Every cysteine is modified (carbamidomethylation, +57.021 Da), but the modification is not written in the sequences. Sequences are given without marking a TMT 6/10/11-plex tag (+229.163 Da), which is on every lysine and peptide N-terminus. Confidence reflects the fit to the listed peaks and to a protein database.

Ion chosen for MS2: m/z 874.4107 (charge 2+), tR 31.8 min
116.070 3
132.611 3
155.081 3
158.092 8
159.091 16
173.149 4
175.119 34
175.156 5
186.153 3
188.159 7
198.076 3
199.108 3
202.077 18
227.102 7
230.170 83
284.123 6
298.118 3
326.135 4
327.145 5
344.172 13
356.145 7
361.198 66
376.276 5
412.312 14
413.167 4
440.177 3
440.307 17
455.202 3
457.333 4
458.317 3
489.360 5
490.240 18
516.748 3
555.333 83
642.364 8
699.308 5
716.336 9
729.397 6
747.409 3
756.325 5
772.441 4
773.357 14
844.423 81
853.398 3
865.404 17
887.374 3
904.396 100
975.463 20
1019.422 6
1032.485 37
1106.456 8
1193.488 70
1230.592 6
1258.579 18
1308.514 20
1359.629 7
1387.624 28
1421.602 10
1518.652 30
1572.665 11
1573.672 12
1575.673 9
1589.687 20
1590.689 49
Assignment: PLDSSDMGPEEWR [secure]
Theoretical neutral mass: 1746.8086 Da
Share of listed intensity explained: 79%
Backbone bonds with an ion: 11 of 12
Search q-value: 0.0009
Annotation: 904.396 y7; 230.170 tag ion; 555.333 b3; 844.423 b6; 1193.488 y10; 361.198 y2; 1032.485 b8; 175.119 y1; 1387.624 b11; 1308.514 y11; 975.463 b7; 490.240 y3; 1258.579 b10; 440.307 b2; 865.404 precursor-H2O++; 159.091 imm(W); 773.357 y6; 412.312 a2; 344.172 y2-NH3; 1421.602 y12; 716.336 y5; 158.092 y1-NH3; 1106.456 y9; 642.364 b4; 1359.629 a11; 227.102 int PE; 356.145 int PEE; 1019.422 y8; 284.123 int GPE; 1230.592 a10; 729.397 b5; 699.308 y5-NH3; 756.325 y6-NH3; 413.167 int GPEE; 887.374 y7-NH3; 199.108 int PE-CO; 155.081 int GP

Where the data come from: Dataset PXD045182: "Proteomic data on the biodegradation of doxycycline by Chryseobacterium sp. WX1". In terms of species, the sample is from Chryseobacterium sp. P567. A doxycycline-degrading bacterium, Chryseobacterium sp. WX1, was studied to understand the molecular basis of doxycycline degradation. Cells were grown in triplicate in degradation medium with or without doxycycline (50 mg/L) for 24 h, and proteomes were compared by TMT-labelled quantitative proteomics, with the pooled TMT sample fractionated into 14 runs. Recorded for this sample: strain: WX1; material: cells; time: 24 h; medium: doxycycline degradation medium. Protein digestion was performed with trypsin. Spectra were acquired by HCD fragmentation; the instrument was Orbitrap Exploris 480.